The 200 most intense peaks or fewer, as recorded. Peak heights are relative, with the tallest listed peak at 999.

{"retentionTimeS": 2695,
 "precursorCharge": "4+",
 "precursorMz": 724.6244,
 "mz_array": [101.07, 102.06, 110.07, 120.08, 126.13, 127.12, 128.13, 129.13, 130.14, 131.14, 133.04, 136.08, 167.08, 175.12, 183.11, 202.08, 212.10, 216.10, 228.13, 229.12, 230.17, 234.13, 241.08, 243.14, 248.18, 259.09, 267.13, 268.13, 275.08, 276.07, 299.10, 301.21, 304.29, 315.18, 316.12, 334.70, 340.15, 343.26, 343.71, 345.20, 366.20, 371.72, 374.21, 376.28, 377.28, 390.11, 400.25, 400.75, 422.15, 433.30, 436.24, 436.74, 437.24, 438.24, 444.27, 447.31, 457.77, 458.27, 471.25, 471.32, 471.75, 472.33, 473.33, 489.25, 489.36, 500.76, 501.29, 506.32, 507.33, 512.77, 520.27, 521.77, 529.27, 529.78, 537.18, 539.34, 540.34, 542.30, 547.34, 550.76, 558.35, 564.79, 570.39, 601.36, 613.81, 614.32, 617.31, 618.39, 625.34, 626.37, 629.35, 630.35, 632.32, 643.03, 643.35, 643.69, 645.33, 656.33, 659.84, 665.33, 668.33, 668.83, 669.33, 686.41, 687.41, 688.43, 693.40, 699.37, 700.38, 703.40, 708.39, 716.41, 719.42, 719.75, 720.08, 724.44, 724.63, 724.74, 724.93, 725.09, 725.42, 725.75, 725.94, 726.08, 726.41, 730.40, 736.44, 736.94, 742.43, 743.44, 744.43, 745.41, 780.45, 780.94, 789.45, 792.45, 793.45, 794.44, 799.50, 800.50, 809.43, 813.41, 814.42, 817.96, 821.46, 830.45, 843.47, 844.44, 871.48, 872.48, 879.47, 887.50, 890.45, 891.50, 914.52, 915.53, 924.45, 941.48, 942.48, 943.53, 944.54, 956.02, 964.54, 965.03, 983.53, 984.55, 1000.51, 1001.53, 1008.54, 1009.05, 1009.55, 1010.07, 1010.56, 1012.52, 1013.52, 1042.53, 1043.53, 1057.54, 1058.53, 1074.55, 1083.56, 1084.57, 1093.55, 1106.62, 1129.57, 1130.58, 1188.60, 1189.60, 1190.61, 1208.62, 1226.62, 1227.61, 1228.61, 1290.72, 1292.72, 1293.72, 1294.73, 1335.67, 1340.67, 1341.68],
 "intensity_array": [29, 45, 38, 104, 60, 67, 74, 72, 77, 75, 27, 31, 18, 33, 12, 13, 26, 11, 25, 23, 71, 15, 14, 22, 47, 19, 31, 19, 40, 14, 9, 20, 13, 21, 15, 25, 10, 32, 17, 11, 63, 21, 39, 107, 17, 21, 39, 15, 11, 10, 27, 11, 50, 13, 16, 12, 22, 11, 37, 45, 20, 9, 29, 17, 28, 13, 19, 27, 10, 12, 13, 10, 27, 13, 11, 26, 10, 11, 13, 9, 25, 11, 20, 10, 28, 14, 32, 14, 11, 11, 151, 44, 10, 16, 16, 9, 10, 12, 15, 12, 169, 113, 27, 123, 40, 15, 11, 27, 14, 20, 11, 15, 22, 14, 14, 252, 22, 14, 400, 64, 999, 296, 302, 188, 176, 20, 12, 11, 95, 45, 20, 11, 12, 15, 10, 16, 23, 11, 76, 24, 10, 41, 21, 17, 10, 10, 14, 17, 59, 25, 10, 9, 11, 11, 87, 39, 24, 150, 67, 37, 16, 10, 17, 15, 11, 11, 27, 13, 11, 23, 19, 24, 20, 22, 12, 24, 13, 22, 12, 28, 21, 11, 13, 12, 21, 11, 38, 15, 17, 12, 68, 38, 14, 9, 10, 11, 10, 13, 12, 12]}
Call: [+229.1629]-DVGQLEEGASGGLLNPSTPNLQDGAAR [0.99]
Monoisotopic mass: 2894.4573 Da
Precursor error: +3.9 ppm
Explained intensity: 24%
Backbone bonds with an ion: 19 of 26
Source protein: Tankyrase 1 binding protein 1 (Tnks1bp1, D3ZF26)
Location: 1002-1028
Peak labels: [(101.07, "imm(Q)"), (102.06, "imm(E)"), (126.13, "reporter"), (127.12, "reporter"), (128.13, "reporter"), (129.13, "reporter"), (130.14, "reporter"), (131.14, "reporter"), (175.12, "y(1)"), (202.08, "SGG internal"), (216.10, "GAS internal"), (228.13, "GGL internal"), (230.17, "cleaved tag"), (316.12, "EEG internal"), (345.20, "b(1)"), (374.21, "y(4)"), (444.27, "b(2)"), (471.25, "y(9)^2+"), (471.75, "y(9)^2+ isotope"), (489.25, "y(5)"), (501.29, "b(3)"), (512.77, "y(10)-H2O^2+"), (521.77, "y(10)^2+"), (601.36, "a(4)"), (613.81, "y(12)^2+"), (614.32, "y(12)^2+ isotope"), (617.31, "y(6)"), (629.35, "b(4)"), (630.35, "b(4) isotope"), (730.40, "y(7)"), (742.43, "b(5)"), (743.44, "b(5) isotope"), (744.43, "b(5) 2nd isotope"), (844.44, "y(8)"), (871.48, "b(6)"), (872.48, "b(6) isotope"), (924.45, "y(9)-NH3"), (941.48, "y(9)"), (942.48, "y(9) isotope"), (1000.51, "b(7)"), (1042.53, "y(10)"), (1043.53, "y(10) isotope"), (1057.54, "b(8)"), (1129.57, "y(11)"), (1130.58, "y(11) isotope"), (1208.62, "y(12)-H2O"), (1226.62, "y(12)"), (1227.61, "y(12) isotope"), (1228.61, "y(12) 2nd isotope"), (1340.67, "y(13)"), (1341.68, "y(13) isotope")]

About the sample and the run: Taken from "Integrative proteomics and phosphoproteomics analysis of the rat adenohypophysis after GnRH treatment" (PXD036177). The analysed material came from Rattus norvegicus. Experimental condition: material: adenohypophysis; multiplexed conditions: negative control and GnRH (gonadorelin) treated. Cleavage enzyme: trypsin. MS2 spectra: HCD, acquired on Q Exactive HF.